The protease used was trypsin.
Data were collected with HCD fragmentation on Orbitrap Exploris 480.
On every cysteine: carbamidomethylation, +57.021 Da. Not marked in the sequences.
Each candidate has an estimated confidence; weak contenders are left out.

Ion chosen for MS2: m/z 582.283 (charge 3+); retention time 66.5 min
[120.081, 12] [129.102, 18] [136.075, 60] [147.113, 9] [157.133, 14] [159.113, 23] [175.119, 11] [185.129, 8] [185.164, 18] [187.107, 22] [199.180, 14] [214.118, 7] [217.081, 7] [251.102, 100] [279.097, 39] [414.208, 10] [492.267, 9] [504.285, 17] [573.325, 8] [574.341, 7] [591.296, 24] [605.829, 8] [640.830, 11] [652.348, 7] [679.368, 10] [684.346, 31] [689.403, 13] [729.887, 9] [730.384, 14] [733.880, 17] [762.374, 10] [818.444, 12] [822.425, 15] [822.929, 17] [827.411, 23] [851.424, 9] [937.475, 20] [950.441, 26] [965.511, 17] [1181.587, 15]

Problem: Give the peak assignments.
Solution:
y1 +K 147.113
y4 +PM(+15.99)L 504.285
y6 +GK 689.403
y7 +E 818.444
y8 +F 965.511
y10 +SE 1181.587
y10^2+ 591.296
y11^2+ +V 640.830
y12^2+ +S 684.346
y13^2+ +V 733.880
b2 +DY 279.097
y1-H2O 129.102
y12-CH4SO^2+ 652.348
a2 251.102
int(VS-CO) 159.113
int(VS) 187.107
int(SE) 217.081
imm(F) 120.081
imm(Y) 136.075

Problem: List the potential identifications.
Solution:
* DYVSVSEFEGKPM(+15.99)LK	strong

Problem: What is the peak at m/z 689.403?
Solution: Identity of m/z 689.403: y6 - the last 6 residues (GKPMLK), charge 1+.

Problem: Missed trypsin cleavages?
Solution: No missed sites.

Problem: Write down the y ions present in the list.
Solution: y1, y4, y6, y7, y8, y10, y11, y12 and y13.

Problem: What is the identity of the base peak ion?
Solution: The peak at m/z 251.102 is a2: the first 2 residues (DY), charge 1+, minus CO.